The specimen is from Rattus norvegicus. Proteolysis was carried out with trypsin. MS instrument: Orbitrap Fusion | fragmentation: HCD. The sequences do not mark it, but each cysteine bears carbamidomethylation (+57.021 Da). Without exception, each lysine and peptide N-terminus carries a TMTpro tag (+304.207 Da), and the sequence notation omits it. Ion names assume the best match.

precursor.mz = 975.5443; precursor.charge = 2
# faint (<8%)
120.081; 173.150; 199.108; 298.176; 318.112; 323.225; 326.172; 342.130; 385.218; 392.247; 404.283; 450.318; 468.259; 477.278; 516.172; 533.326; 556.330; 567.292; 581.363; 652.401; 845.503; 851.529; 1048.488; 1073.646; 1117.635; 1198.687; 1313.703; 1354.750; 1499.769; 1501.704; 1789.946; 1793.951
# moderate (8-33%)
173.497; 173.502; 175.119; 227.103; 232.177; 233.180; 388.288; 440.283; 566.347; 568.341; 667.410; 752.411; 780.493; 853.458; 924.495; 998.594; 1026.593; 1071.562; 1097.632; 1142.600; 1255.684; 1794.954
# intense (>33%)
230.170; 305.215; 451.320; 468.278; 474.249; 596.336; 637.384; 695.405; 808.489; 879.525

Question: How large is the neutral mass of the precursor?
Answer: 1949.074 Da, which is the difference m/z − 1.00728 multiplied by 2.

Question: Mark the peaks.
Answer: {"y1 +K": 451.32, "y2 +D": 566.35, "y3 +A": 637.38, "y4 +D": 752.41, "y5 +T": 853.46, "y6 +A": 924.50, "y7 +F": 1071.56, "y8 +A": 1142.60, "y9 +L": 1255.68, "y10 +V": 1354.75, "b1 +Y": 468.28, "b2 +Q": 596.34, "b3 +V": 695.41, "b4 +L": 808.49, "b5 +A": 879.53, "b6 +F": 1026.59, "b7 +A": 1097.63, "b8 +T": 1198.69, "b9 +D": 1313.70, "b11 +AD": 1499.77, "a1": 440.28, "a2": 568.34, "a3": 667.41, "a4": 780.49, "a5": 851.53, "a6": 998.59, "imm(F)": 120.08, "tag ion": 305.22}

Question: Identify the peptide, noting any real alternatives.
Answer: YQVLAFATDADK [99%]